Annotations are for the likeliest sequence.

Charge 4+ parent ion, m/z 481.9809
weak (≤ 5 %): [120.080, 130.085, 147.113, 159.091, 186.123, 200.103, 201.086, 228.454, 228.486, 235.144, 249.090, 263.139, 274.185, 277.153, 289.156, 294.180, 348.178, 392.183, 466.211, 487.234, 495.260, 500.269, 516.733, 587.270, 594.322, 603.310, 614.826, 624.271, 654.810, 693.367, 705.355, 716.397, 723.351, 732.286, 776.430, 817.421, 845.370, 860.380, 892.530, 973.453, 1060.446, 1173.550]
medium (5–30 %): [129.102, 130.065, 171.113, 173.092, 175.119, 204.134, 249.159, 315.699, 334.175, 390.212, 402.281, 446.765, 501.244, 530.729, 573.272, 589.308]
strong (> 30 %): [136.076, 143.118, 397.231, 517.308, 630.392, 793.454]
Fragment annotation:
  129.102 y1-H2O
  130.085 y1-NH3
  136.076 imm Y
  147.113 y1
  159.091 imm W
  173.092 a2
  186.123 y2-H2O
  201.086 b2
  204.134 y2
  390.212 y3
  466.211 b8 2+
  501.244 y4-NH3
  530.729 b9 2+
  587.270 b10 2+
  589.308 y5
  1060.446 b9
Assignment: AEKDSERDELYAQWGK 0.99
Calculated mass: 1923.8963 Da | Precursor error: -0.9 ppm | Explained intensity: 25% | Bond coverage: 8 of 15 | Precursor neutral mass: 1923.894 Da | Residues whose order the peaks leave open: A1-E2, K3-D8, A12-Q13

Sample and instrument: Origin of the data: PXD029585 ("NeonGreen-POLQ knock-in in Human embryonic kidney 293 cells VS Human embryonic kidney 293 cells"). Taxonomy: Homo sapiens. Recorded for this sample: strain: HEK-293T; material: nuclear extract; extract: mNeonGreen-Trap immunoprecipitation. Proteolytic enzyme: trypsin. Setup: Orbitrap Exploris 480, HCD.